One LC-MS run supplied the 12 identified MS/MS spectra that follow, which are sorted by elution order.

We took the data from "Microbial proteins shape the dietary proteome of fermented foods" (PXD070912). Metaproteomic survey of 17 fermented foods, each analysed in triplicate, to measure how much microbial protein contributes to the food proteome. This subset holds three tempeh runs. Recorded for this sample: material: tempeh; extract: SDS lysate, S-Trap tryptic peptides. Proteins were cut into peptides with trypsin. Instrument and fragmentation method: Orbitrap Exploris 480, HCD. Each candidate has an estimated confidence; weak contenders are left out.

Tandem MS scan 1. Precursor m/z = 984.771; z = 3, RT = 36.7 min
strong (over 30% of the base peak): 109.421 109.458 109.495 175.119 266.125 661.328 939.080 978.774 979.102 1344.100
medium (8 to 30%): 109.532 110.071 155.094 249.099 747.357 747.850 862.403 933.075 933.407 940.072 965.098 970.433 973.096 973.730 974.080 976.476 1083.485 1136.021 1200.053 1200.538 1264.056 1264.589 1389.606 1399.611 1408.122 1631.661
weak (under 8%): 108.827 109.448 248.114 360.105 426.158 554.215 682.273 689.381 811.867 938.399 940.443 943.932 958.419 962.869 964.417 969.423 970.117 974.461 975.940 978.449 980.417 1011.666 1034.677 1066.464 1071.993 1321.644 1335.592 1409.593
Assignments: 175.119 [y1 +R] | 1321.644 [y10] | 661.328 [y10 2+] | 747.357 [y12 2+ +GD] | 811.867 [y13 2+ +E] | 862.403 [y14 2+ +T] | 943.932 [y15 2+ +Y] | 1071.993 [y17 2+ +QQ] | 1136.021 [y18 2+ +Q] | 1200.053 [y19 2+ +Q] | 1264.056 [y20 2+ +Q] | 1344.100 [y21 2+ +C[Carbamidomethyl]] | 1408.122 [y22 2+ +Q] | 939.080 [y22 3+] | 266.125 [b2 +HQ] | 426.158 [b3 +C[Carbamidomethyl]] | 554.215 [b4 +Q] | 682.273 [b5 +Q] | 938.399 [b7 +QQ] | 1066.464 [b8 +Q] | 1631.661 [b13] | 958.419 [b15 2+ +KR] | 1389.606 [b22 2+] | 1335.592 [y21-NH3 2+] | 1399.611 [y22-NH3 2+] | 248.114 [b2-H2O] | 249.099 [b2-NH3] | 978.774 [precursor-H2O 3+] | 979.102 [precursor-NH3 3+] | 110.071 [imm H]
Top candidate: HQC[Carbamidomethyl]QQQQQYTEGDKRVC[Carbamidomethyl]LQSC[Carbamidomethyl]DR
Reliability: confident, 99%

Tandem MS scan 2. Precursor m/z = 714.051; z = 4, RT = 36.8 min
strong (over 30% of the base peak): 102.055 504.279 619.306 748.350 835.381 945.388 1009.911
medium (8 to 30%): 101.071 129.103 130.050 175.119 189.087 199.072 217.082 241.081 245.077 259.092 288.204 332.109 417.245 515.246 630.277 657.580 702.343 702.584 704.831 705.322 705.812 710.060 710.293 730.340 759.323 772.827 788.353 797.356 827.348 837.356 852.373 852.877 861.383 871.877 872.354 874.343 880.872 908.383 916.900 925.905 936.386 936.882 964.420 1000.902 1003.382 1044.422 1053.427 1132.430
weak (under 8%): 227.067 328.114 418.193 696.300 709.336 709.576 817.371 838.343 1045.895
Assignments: 175.119 [y1 +R] | 288.204 [y2 +L] | 417.245 [y3 +E] | 504.279 [y4 +S] | 619.306 [y5 +D] | 748.350 [y6 +E] | 835.381 [y7 +S] | 418.193 [y7 2+] | 964.420 [y8 +E] | 797.356 [y13 2+] | 861.383 [y14 2+ +Q] | 925.905 [y15 2+ +E] | 515.246 [b4] | 630.277 [b5 +D] | 759.323 [b6 +E] | 874.343 [b7 +D] | 1003.382 [b8 +E] | 1132.430 [b9 +E] | 772.827 [b12 2+ +QQR] | 837.356 [b13 2+ +E] | 880.872 [b14 2+ +S] | 945.388 [b15 2+ +E] | 1009.911 [b16 2+ +E] | 1053.427 [b17 2+ +S] | 730.340 [y6-H2O] | 817.371 [y7-H2O] | 788.353 [y13-H2O 2+] | 852.373 [y14-H2O 2+] | 852.877 [y14-NH3 2+] | 916.900 [y15-H2O 2+] | 872.354 [b14-NH3 2+] | 936.386 [b15-H2O 2+] | 936.882 [b15-NH3 2+] | 1000.902 [b16-H2O 2+] | 1044.422 [b17-H2O 2+] | 189.087 [int(ES-CO)] | 199.072 [int(ES-H2O)] | 217.082 [int(ES)] | 227.067 [int(ED-H2O)] | 241.081 [int(EE-H2O)] | 245.077 [int(ED)] | 259.092 [int(EE)] | 332.109 [int(SED)] | 101.071 [imm Q] | 102.055 [imm E]
Top candidate: KQEEDEDEEQQRESEESEDSELR
Reliability: confident, 99%

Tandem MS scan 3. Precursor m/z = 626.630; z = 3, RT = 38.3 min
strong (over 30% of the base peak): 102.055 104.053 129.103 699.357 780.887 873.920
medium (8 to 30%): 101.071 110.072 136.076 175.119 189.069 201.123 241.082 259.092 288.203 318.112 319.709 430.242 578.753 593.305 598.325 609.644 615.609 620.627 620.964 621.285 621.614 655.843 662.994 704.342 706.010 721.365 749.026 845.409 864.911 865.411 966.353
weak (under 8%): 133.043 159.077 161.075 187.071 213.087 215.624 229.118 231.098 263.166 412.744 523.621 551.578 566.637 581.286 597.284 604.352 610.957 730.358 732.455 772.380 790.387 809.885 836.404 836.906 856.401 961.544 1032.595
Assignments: 961.544 [y8] | 598.325 [y10 2+ +YA] | 655.843 [y11 2+ +D] | 699.357 [y12 2+ +S] | 780.887 [y13 2+ +Y] | 845.409 [y14 2+ +E] | 873.920 [y15 2+ +G] | 189.069 [b2 +MG] | 318.112 [b3 +E] | 129.103 [y1-H2O] | 772.380 [y13-NH3 2+] | 836.404 [y14-H2O 2+] | 864.911 [y15-H2O 2+] | 865.411 [y15-NH3 2+] | 161.075 [a2] | 620.627 [precursor-H2O 3+] | 159.077 [int(GE-CO)] | 187.071 [int(GE)] | 213.087 [int(ET-H2O)] | 231.098 [int(ET)] | 101.071 [imm Q] | 102.055 [imm E] | 104.053 [imm M] | 136.076 [imm Y] | 620.964 [precursor-H2O 3+ isotope] | 836.906 [y14-H2O 2+ isotope]
Top candidate: MGEYSDYATQKARETK
Reliability: confident, 99%

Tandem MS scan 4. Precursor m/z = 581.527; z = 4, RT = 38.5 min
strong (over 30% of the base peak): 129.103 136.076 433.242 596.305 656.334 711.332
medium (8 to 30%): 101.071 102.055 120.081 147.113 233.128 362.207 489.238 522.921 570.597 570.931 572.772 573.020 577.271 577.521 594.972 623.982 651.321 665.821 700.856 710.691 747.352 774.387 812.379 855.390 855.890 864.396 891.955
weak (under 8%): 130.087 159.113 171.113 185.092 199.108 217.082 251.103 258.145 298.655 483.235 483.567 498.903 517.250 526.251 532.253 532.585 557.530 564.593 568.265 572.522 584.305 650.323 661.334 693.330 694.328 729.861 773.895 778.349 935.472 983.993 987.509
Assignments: 147.113 [y1 +K] | 362.207 [y3 +SQ] | 433.242 [y4 +A] | 596.305 [y5 +Y] | 298.655 [y5 2+] | 711.332 [y6 +D] | 812.379 [y7 +T] | 864.396 [b15 2+] | 129.103 [y1-H2O] | 130.087 [y1-NH3] | 258.145 [y2-NH3] | 584.305 [b5-H2O] | 665.821 [b12-H2O 2+] | 747.352 [b13-H2O 2+] | 855.390 [b15-H2O 2+] | 855.890 [b15-NH3 2+] | 102.055 [a1] | 577.271 [precursor-NH3 4+] | 217.082 [int(TD)] | 101.071 [imm Q] | 136.076 [imm Y] | 577.521 [precursor-NH3 4+ isotope]
Top candidate: ETKDKTMEKAGEYTDYASQK
Reliability: fairly confident, 90%

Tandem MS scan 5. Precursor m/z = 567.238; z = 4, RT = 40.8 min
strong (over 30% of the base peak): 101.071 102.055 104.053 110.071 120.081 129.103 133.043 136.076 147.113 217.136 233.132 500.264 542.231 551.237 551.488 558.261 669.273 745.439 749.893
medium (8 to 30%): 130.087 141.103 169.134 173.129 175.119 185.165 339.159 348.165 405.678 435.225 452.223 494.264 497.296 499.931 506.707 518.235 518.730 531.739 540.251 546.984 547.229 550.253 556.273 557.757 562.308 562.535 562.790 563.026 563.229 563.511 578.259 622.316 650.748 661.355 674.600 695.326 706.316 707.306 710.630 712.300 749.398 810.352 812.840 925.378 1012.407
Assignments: 147.113 [y1 +K] | 695.326 [y5] | 348.165 [y5 2+] | 810.352 [y6 +D] | 405.678 [y6 2+] | 925.378 [y7 +D] | 1012.407 [y8 +S] | 506.707 [y8 2+] | 650.748 [y10 2+ +C[Carbamidomethyl]Q] | 812.840 [y13 2+ +PNL] | 542.231 [y13 3+] | 669.273 [y16 3+ +DEH] | 129.103 [y1-H2O] | 130.087 [y1-NH3] | 339.159 [y5-H2O 2+] | 578.259 [b5-CH4SO] | 233.132 [a2] | 551.237 [precursor-CH4SO 4+] | 101.071 [imm Q] | 102.055 [imm E] | 104.053 [imm M] | 110.071 [imm H] | 133.043 [imm C(cam)] | 551.488 [precursor-CH4SO 4+ isotope]
Top candidate: M[Oxidation]IDEHPNLC[Carbamidomethyl]QSDDEC[Carbamidomethyl]MKK
Reliability: confident, 98%

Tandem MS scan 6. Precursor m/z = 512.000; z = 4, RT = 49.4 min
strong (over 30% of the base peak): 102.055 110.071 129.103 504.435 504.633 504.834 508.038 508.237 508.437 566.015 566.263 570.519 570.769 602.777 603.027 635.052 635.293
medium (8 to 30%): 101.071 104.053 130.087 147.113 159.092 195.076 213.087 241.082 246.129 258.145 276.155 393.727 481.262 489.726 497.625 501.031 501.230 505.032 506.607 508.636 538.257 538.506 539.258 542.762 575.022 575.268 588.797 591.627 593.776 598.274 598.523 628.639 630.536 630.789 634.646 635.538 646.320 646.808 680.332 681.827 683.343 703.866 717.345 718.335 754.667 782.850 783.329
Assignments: 246.129 [y3 2+ +C[Carbamidomethyl]RR] | 489.726 [y7 2+] | 539.258 [y8 2+ +V] | 588.797 [y9 2+ +V] | 681.827 [y11 2+ +AD] | 717.345 [y12 2+ +A] | 481.262 [b4] | 683.343 [b6 +MA] | 102.055 [imm E] | 104.053 [imm M] | 110.071 [imm H]
Top candidate: HVMIMAADVVKEDDC[Carbamidomethyl]RR
Reliability: fairly confident, 90%

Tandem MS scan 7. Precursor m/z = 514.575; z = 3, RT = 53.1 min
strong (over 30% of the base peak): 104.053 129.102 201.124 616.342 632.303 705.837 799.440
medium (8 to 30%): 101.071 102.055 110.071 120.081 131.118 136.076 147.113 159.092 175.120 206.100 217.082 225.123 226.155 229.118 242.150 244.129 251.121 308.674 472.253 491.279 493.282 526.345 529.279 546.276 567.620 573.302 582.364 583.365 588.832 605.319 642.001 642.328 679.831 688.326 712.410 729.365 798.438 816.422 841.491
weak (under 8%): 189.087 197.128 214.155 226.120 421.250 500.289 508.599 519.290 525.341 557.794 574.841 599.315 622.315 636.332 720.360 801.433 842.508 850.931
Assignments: 175.120 [y1 +R] | 472.253 [y4 +PAE] | 573.302 [y5 +T] | 688.326 [y6 +D] | 816.422 [y7 +K] | 546.276 [y9 2+ +FQ] | 632.303 [y11 2+ +GD] | 705.837 [y12 2+ +F] | 251.121 [a2] | 101.071 [imm Q] | 102.055 [imm E] | 104.053 [imm M] | 120.081 [imm F]
Top candidate: MFGDFQKDTPAER
Reliability: confident, 99%

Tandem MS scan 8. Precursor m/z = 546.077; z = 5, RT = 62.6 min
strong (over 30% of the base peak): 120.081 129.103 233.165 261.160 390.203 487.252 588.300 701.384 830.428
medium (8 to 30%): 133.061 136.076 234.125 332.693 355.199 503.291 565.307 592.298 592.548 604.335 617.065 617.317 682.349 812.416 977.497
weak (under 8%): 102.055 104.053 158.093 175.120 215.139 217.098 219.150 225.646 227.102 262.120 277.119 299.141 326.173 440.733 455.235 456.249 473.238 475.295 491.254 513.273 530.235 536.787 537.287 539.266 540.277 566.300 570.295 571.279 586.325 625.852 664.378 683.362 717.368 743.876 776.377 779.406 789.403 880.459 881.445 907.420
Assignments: 175.120 [y1 +R] | 225.646 [y3 2+ +FK] | 565.307 [y4 +D] | 664.378 [y5 +V] | 332.693 [y5 2+] | 779.406 [y6 +D] | 390.203 [y6 2+] | 880.459 [y7 +T] | 440.733 [y7 2+] | 717.368 [y19 3+] | 789.403 [y21 3+ +SE] | 262.120 [b2 +NF] | 682.349 [b12 2+] | 455.235 [b12 3+] | 158.093 [y1-NH3] | 234.125 [a2] | 355.199 [int(KPE)] | 102.055 [imm E] | 104.053 [imm M] | 120.081 [imm F]
Top candidate: NFVSEKVNDMAKPEASVTDVDFKR
Reliability: fairly confident, 90%

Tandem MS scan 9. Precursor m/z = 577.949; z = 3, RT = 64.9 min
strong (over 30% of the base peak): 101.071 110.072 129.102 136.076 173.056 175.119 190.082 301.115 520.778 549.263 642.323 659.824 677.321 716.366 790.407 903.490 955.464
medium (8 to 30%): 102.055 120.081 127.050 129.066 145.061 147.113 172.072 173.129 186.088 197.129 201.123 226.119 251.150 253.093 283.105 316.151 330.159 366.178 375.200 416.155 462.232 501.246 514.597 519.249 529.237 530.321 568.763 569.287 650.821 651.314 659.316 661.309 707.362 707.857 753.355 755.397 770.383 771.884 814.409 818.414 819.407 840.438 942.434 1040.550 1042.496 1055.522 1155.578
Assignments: 175.119 [y1 +R] | 375.200 [y3 +AE] | 462.232 [y4 +S] | 549.263 [y5 +S] | 677.321 [y6 +Q] | 790.407 [y7 +L] | 903.490 [y8 +L] | 1040.550 [y9 +H] | 520.778 [y9 2+] | 1155.578 [y10 +D] | 659.824 [y11 2+ +Y] | 716.366 [y12 2+ +I] | 173.056 [b2 +DG] | 301.115 [b3 +Q] | 942.434 [b8] | 1055.522 [b9 +L] | 659.316 [y6-H2O] | 330.159 [y6-H2O 2+] | 569.287 [y10-H2O 2+] | 650.821 [y11-H2O 2+] | 651.314 [y11-NH3 2+] | 707.362 [y12-H2O 2+] | 707.857 [y12-NH3 2+] | 771.884 [y13-NH3 2+] | 283.105 [b3-H2O] | 145.061 [a2] | 186.088 [int(GQ)] | 251.150 [int(HL)] | 253.093 [int(DH)] | 366.178 [int(DHL)] | 416.155 [int(YDH)] | 101.071 [imm Q] | 102.055 [imm E] | 110.072 [imm H] | 136.076 [imm Y]
Top candidate: DGQIYDHLLQSSAER
Reliability: confident, 99%

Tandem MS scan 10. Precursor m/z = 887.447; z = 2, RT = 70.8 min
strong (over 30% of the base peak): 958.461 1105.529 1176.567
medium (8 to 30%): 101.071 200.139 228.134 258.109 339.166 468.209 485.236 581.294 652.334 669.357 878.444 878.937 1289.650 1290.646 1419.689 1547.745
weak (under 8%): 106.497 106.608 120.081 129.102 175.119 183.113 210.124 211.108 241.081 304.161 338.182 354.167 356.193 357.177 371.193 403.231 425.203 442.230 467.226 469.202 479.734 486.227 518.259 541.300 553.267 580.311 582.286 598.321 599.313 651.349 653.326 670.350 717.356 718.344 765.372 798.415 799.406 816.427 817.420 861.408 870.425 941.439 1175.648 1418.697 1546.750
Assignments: 175.119 [y1 +R] | 304.161 [y2 +E] | 403.231 [y3 +V] | 518.259 [y4 +D] | 717.356 [y6 +AQ] | 861.408 [y8 +GS] | 958.461 [y9 +P] | 479.734 [y9 2+] | 1105.529 [y10 +F] | 553.267 [y10 2+] | 1176.567 [y11 +A] | 1289.650 [y12 +L] | 1418.697 [y13 +E] | 1546.750 [y14 +Q] | 228.134 [b2 +QV] | 356.193 [b3 +Q] | 485.236 [b4 +E] | 598.321 [b5 +L] | 669.357 [b6 +A] | 816.427 [b7 +F] | 941.439 [y9-NH3] | 765.372 [y14-NH3 2+] | 210.124 [b2-H2O] | 211.108 [b2-NH3] | 338.182 [b3-H2O] | 339.166 [b3-NH3] | 467.226 [b4-H2O] | 468.209 [b4-NH3] | 580.311 [b5-H2O] | 581.294 [b5-NH3] | 651.349 [b6-H2O] | 652.334 [b6-NH3] | 798.415 [b7-H2O] | 799.406 [b7-NH3] | 101.071 [a1] | 200.139 [a2] | 878.444 [precursor-H2O 2+] | 878.937 [precursor-NH3 2+] | 258.109 [int(QE)] | 357.177 [int(VQE)] | 371.193 [int(QEL)] | 442.230 [int(QELA)] | 120.081 [imm F] | 1290.646 [y12 isotope] | 1419.689 [y13 isotope]
Top candidate: QVQELAFPGSAQDVER
Reliability: confident, 99%

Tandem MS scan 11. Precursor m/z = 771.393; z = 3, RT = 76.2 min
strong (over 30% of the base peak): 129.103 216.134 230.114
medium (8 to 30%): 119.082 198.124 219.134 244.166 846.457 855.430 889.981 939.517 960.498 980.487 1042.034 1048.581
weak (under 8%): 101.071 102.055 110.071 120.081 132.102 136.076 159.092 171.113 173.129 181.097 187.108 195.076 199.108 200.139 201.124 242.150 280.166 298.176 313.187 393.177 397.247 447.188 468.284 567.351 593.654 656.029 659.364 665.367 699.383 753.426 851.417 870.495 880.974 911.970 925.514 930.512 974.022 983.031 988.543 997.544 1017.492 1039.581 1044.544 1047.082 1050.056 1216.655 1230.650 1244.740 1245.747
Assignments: 244.166 [y2 +PK] | 187.108 [y3 2+ +E] | 870.495 [y8] | 1216.655 [y11 +QFA] | 855.430 [y16 2+] | 911.970 [y17 2+ +L] | 960.498 [y18 2+ +P] | 1042.034 [y19 2+ +Y] | 230.114 [b2 +TQ] | 393.177 [b3 +Y] | 129.103 [y1-H2O] | 397.247 [int(PVLS)] | 101.071 [imm Q] | 102.055 [imm E] | 110.071 [imm H] | 120.081 [imm F] | 136.076 [imm Y]
Top candidate: TQYPLPGSHDQFAPVLSTEPK
Reliability: fairly confident, 90%

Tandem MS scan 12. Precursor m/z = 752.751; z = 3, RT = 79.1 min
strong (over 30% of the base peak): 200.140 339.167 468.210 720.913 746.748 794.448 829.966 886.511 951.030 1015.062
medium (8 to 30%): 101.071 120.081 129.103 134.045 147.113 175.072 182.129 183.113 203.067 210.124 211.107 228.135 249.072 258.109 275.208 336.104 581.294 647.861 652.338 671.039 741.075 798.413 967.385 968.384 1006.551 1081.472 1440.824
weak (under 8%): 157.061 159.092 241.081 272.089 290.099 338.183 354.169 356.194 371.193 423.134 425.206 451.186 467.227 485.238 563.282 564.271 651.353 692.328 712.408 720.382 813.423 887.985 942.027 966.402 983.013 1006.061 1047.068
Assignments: 147.113 [y1 +K] | 275.208 [y2 +K] | 1440.824 [y13] | 720.913 [y13 2+] | 794.448 [y14 2+ +F] | 829.966 [y15 2+ +A] | 886.511 [y16 2+ +L] | 951.030 [y17 2+ +E] | 1015.062 [y18 2+ +Q] | 228.135 [b2 +QV] | 356.194 [b3 +Q] | 485.238 [b4 +E] | 129.103 [y1-H2O] | 712.408 [y13-NH3 2+] | 942.027 [y17-H2O 2+] | 1006.061 [y18-H2O 2+] | 1006.551 [y18-NH3 2+] | 210.124 [b2-H2O] | 211.107 [b2-NH3] | 338.183 [b3-H2O] | 339.167 [b3-NH3] | 467.227 [b4-H2O] | 468.210 [b4-NH3] | 581.294 [b5-NH3] | 651.353 [b6-H2O] | 652.338 [b6-NH3] | 798.413 [b7-H2O] | 983.013 [b18-NH3 2+] | 1047.068 [b19-NH3 2+] | 101.071 [a1] | 200.140 [a2] | 746.748 [precursor-H2O 3+] | 258.109 [int(QE)] | 371.193 [int(QEL)] | 120.081 [imm F]
Top candidate: QVQELAFPGSAQDVERLLKK
Reliability: fairly confident, 90%